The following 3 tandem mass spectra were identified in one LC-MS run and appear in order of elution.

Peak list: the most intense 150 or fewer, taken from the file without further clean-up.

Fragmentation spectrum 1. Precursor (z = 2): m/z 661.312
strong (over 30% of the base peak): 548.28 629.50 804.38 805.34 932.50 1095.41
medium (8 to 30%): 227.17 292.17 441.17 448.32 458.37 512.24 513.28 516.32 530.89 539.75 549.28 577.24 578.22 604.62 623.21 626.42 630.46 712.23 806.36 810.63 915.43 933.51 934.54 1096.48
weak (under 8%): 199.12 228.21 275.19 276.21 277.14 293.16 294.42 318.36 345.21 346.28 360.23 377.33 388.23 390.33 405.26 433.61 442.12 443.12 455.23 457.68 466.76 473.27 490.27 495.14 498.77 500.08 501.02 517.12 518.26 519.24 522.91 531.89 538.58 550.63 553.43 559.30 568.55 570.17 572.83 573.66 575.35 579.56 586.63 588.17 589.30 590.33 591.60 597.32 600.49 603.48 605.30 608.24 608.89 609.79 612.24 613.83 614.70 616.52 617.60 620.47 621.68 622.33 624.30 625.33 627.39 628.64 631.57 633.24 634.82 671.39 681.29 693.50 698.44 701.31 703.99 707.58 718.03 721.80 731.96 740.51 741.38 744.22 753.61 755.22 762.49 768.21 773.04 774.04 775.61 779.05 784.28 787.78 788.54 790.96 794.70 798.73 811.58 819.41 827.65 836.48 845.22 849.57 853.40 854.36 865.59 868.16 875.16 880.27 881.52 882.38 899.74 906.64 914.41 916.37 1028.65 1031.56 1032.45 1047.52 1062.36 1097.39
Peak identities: 804.38 (y6); 548.28 (y8^2); 1095.41 (y8); 805.34 (y6 13C); 932.50 (y7); 512.24 (y4); 1096.48 (y8 13C); 441.17 (y3); 933.51 (y7 13C); 227.17 (b2); 623.21 (y5-H2O); 513.28 (y4 13C); 915.43 (y7-NH3); 881.52 (b7); 518.26 (b4); 681.29 (b5); 916.37 (y7-NH3 13C); 390.33 (b3); 442.12 (y3 13C); 914.41 (y7-H2O); 882.38 (b7 13C)
Peptide candidates: {"LLYQYEAM(ox)M(ox)K": "near certain"}
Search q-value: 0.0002
Stretches of unproven order: M8-K10

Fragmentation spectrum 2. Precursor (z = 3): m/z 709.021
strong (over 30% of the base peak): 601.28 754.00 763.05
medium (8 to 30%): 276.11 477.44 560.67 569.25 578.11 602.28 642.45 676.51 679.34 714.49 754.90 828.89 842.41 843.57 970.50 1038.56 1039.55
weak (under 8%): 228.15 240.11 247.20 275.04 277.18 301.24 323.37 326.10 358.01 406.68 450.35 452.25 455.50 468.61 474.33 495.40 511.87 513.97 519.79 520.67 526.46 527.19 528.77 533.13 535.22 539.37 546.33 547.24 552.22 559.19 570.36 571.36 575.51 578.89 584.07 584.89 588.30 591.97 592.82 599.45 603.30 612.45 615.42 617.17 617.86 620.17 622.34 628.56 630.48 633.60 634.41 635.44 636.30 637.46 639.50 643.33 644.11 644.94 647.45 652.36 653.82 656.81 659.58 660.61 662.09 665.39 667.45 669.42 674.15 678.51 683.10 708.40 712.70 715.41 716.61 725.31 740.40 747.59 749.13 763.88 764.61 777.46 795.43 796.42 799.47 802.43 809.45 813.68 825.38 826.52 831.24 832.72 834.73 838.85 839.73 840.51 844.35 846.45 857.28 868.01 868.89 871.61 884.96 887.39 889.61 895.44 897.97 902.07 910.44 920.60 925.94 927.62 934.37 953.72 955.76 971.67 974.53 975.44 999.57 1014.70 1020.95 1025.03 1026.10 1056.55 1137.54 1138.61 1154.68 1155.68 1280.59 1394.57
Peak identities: 601.28 (y5); 763.05 (b14^2); 754.00 (b14-H2O^2); 602.28 (y5 13C); 642.45 (b12^2); 842.41 (y7); 276.11 (y2); 714.49 (y6); 578.11 (b11^2); 843.57 (y7 13C); 970.50 (y8); 569.25 (b11-H2O^2); 828.89 (y15^2); 971.67 (y8 13C); 715.41 (y6 13C); 725.31 (b7)
Peptide candidates: {"EPSRPSASDEVQQIPLDTR": "very likely"}
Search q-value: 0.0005
Stretches of unproven order: E1-R4, P5-A7, S8-V11, P15-D17, T18-R19

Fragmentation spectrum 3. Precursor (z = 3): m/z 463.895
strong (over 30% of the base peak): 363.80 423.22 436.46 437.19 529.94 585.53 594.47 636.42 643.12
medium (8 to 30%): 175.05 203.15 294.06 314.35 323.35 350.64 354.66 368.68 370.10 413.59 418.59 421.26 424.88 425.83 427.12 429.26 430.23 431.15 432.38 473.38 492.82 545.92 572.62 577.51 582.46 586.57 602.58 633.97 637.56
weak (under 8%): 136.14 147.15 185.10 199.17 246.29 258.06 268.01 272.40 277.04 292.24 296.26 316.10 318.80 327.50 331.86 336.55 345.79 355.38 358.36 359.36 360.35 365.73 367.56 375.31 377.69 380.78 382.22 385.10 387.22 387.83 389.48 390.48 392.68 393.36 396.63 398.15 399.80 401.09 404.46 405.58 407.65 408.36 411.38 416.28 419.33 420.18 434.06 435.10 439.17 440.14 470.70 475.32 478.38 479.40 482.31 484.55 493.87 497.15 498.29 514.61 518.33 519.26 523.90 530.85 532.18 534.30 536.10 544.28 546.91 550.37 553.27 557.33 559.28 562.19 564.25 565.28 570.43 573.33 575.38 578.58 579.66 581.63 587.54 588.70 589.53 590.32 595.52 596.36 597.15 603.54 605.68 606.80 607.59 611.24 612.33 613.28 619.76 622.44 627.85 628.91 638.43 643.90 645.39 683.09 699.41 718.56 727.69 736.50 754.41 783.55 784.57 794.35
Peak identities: 529.94 (y8^2); 594.47 (y9^2); 636.42 (y5); 473.38 (y4); 425.83 (y10^3); 368.68 (b6-H2O^2); 203.15 (b2); 175.05 (a2); 572.62 (b9^2); 147.15 (y1)
Peptide candidates: {"DSEM(ox)KFYNLVK": "near certain"}
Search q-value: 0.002
Stretches of unproven order: M4-F6, N8-L9

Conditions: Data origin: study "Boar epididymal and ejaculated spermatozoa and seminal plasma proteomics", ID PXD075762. Sample from Sus scrofa domesticus. Recorded for this sample: strain: Pietrain; material: ejaculated spermatozoa; health: mature fertile; fraction: gel band 3; extract: SDS extraction, SDS-PAGE in-gel tryptic digest. The peptides come from proteins digested with trypsin. The fragmentation method was CID, and the measurements were made on LTQ Orbitrap Velos. The fragment scans are low resolution (about ±0.5 m/z).